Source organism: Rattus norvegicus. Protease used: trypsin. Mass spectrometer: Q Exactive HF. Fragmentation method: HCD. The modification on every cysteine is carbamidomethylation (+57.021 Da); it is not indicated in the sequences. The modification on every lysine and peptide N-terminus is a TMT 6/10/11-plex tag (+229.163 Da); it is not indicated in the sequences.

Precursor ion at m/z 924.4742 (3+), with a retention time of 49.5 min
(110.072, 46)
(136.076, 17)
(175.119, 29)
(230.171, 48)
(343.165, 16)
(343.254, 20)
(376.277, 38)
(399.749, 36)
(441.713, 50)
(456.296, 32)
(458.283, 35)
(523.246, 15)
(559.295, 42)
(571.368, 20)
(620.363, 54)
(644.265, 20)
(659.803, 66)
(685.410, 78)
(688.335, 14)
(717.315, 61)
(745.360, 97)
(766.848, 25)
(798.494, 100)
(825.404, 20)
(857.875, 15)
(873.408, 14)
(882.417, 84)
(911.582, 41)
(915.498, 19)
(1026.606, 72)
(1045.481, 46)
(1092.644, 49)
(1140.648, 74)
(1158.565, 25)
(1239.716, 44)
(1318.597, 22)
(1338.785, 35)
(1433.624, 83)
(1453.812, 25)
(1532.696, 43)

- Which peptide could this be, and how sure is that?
  LDINLLDNVVN[+0.9840]CLYHGEGAQQR
How sure: 99%
Other contenders: -

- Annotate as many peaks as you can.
  110.072: imm H; 136.076: imm Y; 175.119: y1; 230.171: cleaved tag; 343.254: b1; 441.713: y8(2+); 458.283: b2; 523.246: y9(2+); 559.295: y5; 571.368: b3; 659.803: y11(2+); 685.410: b4; 688.335: y6; 717.315: y12(2+); 745.360: y7; 766.848: y13(2+); 798.494: b5; 873.408: y15(2+); 882.417: y8; 911.582: b6; 1026.606: b7; 1045.481: y9; 1140.648: b8; 1158.565: y10; 1239.716: b9; 1318.597: y11; 1338.785: b10; 1433.624: y12; 1453.812: b11; 1532.696: y13

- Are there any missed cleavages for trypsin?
  The peptide contains none.

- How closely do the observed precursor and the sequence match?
  Calculation gives m/z 924.4710, hence an error of +3.5 ppm.

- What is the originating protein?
  Exportin-1 (Xpo1, Q80U96), residues 23 to 44.

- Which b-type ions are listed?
  b1, b2, b3, b4, b5, b6, b7, b8, b9, b10 and b11.